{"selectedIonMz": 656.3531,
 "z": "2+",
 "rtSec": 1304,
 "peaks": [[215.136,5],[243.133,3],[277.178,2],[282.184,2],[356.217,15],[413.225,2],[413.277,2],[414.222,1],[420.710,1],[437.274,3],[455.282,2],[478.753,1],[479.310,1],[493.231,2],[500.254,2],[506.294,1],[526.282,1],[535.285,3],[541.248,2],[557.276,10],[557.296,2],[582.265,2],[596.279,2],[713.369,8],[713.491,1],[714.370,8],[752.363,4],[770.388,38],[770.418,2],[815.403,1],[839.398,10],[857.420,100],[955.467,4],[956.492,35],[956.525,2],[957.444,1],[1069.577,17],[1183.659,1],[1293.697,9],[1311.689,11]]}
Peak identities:
ion	m/z
y3 +HTR	413.225
y4 +S	500.254
y5 +G	557.276
y7 +GV	713.369
y8 +G	770.388
y9 +S	857.420
y10 +V	956.492
y10(2+)	478.753
y11 +L	1069.577
y11(2+)	535.285
b2 +EI	243.133
b3 +L	356.217
b4 +V	455.282
y9-H2O	839.398
y11-H2O(2+)	526.282
b4-H2O	437.274
a2	215.136
prec	1311.689
int(ILVS)	413.277
Putative IDs:
1. EILVSGGVGSHTR	near certain
Modified residues: none; Monoisotopic mass: 1310.6943 Da; Precursor error: -2.0 ppm; Bonds covered: 8 of 12; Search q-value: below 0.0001

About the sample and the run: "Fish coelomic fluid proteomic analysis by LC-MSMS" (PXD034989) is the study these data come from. The peptides come from proteins digested with trypsin. The spectra were recorded on timsTOF Pro.